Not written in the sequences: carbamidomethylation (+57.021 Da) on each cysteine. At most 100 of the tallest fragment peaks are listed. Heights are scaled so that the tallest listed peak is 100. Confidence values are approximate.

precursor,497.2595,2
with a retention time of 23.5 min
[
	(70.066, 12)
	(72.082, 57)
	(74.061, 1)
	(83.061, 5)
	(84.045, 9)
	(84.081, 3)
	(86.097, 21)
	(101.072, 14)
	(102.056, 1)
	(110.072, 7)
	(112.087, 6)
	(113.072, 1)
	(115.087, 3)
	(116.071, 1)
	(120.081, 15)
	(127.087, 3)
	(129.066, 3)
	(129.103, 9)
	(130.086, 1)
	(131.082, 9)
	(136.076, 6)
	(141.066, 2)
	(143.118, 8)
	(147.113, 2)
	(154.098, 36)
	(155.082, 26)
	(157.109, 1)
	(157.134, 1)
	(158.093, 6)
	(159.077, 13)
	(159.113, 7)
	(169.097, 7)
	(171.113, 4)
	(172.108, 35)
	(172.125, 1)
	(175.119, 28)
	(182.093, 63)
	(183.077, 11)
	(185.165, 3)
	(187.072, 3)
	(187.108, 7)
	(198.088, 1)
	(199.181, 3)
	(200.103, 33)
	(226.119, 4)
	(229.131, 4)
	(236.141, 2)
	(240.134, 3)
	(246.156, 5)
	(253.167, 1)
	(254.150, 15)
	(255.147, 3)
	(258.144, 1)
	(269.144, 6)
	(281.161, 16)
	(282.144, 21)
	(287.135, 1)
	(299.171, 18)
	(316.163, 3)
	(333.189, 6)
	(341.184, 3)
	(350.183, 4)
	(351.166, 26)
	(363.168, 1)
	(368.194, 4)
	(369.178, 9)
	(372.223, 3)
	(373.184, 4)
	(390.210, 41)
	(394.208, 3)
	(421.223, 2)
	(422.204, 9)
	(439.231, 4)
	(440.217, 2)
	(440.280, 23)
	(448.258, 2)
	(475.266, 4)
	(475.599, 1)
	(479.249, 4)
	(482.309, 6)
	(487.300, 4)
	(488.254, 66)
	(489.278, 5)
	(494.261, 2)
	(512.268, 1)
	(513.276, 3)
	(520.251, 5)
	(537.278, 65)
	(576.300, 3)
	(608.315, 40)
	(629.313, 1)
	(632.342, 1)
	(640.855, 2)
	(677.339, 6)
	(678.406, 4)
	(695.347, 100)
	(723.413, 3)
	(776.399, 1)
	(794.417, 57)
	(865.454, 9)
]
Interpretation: QAVSAFGSAR
Est. probability: 99%
Modifications: none
Formula: C42H68N14O14
Theoretical neutral mass: 992.5039 Da
Precursor error: +0.5 ppm
Bonds covered: 9 of 9
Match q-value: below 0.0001
Source protein: VWA domain-containing protein (FRAAL1933, Q0RPF0)
Protein's organism: Frankia alni
Neutral mass: 992.504 Da
Stretches of unproven order: none
Annotation: 695.347 y_7 | 488.254 p-18^2 | 537.278 y_5 | 182.093 b_2-18 | 794.417 y_8 | 72.082 immonium V | 390.210 y_4 | 608.315 y_6 | 172.108 a_2 | 200.103 b_2 | 175.119 y_1 | 282.144 b_3-17 | 299.171 b_3 | 281.161 b_3-18 | 120.081 immonium F | 101.072 a_1 | 159.077 internal SA | 183.077 b_2-17 | 865.454 y_9 | 84.045 immonium Q-17 | 369.178 b_4-17 | 131.082 internal SA-28 | 143.118 internal AV-28 | 159.113 internal VS-28 | 187.108 internal VS | 169.097 internal VS-18 | 158.093 y_1-17 | 269.144 y_5^2 | 333.189 y_3 | 677.339 y_7-18 | 112.087 immonium R-17 | 246.156 y_2 | 520.251 y_5-17 | 439.231 b_5-18 | 229.131 y_2-17 | 171.113 internal AV | 368.194 b_4-18 | 373.184 y_4-17 | 316.163 y_3-17 | 240.134 internal AVS-18 | 141.066 internal SA-18 | 440.217 b_5-17 | 776.399 y_8-18 | 258.144 internal AVS | 157.109 y_1-18 | 363.168 internal SAFG

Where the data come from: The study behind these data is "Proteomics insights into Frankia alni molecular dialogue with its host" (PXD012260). The sample under study is from Frankia alni ACN14a. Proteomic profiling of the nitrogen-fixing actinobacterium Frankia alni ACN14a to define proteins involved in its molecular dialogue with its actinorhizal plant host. Experimental condition: strain: ACN14a. Protease used: trypsin. The experiment used Q Exactive as its mass spectrometer.